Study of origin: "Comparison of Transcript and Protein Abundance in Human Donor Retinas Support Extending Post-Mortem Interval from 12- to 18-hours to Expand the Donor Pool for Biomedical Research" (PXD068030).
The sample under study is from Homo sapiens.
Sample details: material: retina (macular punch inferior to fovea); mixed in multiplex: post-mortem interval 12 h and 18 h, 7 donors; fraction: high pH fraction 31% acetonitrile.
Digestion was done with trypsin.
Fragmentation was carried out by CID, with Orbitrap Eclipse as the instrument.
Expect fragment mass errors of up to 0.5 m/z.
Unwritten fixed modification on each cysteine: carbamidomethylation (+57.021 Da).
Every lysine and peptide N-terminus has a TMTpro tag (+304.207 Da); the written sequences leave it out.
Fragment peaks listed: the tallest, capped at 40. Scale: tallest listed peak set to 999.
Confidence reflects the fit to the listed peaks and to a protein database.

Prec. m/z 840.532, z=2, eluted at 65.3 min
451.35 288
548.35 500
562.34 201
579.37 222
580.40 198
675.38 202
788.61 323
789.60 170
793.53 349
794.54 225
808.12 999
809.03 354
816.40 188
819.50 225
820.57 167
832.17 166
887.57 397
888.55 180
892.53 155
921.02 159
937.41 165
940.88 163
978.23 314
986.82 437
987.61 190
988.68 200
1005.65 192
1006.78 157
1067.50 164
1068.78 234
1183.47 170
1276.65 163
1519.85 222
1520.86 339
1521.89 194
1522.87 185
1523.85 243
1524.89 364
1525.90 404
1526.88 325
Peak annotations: y1 451.35; b2 562.34; y2 579.37; b3 675.38; b4 788.61; b4 iso1 789.60; y4 793.53; y4 iso1 794.54; b5 887.57; b5 iso1 888.55; y5 892.53; b6 or y6-NH3 988.68; y6 1005.65; y6 iso1 1006.78
Plausible peptides: {"EQLLVTIQK": "99%"}
Explained intensity: 31%
Bond coverage: 6 of 8
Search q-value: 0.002
Source protein: Transient receptor potential cation channel subfamily M member 1 (TRPM1, Q7Z4N2)
Protein positions: 308-316